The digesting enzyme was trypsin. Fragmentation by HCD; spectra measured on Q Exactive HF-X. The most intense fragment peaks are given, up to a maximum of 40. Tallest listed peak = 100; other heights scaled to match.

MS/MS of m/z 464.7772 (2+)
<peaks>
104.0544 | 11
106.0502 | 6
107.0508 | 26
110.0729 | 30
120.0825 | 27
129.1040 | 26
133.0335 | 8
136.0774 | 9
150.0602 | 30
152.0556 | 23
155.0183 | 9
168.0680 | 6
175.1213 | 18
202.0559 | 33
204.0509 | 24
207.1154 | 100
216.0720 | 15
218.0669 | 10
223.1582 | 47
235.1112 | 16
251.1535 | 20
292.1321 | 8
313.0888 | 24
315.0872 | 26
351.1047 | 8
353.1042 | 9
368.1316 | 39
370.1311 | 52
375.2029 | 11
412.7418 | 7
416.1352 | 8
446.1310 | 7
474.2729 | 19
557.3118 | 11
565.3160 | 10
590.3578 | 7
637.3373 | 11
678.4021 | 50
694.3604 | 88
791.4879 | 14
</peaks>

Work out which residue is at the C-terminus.
Residue: arginine (R).

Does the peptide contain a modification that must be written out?
None.

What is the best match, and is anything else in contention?
HIIAFTAR 99%

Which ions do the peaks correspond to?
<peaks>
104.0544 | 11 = unknown
106.0502 | 6 = unknown
107.0508 | 26 = unknown
110.0729 | 30 = imm. H
120.0825 | 27 = imm. F
129.1040 | 26 = unknown
133.0335 | 8 = unknown
136.0774 | 9 = unknown
150.0602 | 30 = unknown
152.0556 | 23 = unknown
155.0183 | 9 = unknown
168.0680 | 6 = unknown
175.1213 | 18 = y1
202.0559 | 33 = unknown
204.0509 | 24 = unknown
207.1154 | 100 = unknown
216.0720 | 15 = unknown
218.0669 | 10 = unknown
223.1582 | 47 = a2
235.1112 | 16 = unknown
251.1535 | 20 = b2
292.1321 | 8 = unknown
313.0888 | 24 = unknown
315.0872 | 26 = unknown
351.1047 | 8 = unknown
353.1042 | 9 = unknown
368.1316 | 39 = unknown
370.1311 | 52 = unknown
375.2029 | 11 = unknown
412.7418 | 7 = unknown
416.1352 | 8 = unknown
446.1310 | 7 = unknown
474.2729 | 19 = unknown
557.3118 | 11 = unknown
565.3160 | 10 = y5
590.3578 | 7 = unknown
637.3373 | 11 = unknown
678.4021 | 50 = y6
694.3604 | 88 = unknown
791.4879 | 14 = y7
</peaks>
Probably mixed in: SFGYVAER/2 at m/z 464.74, with 235.1112 -> b2; 292.1321 -> b3; 375.2029 -> y3; 474.2729 -> y4; 637.3373 -> y5; 694.3604 -> y6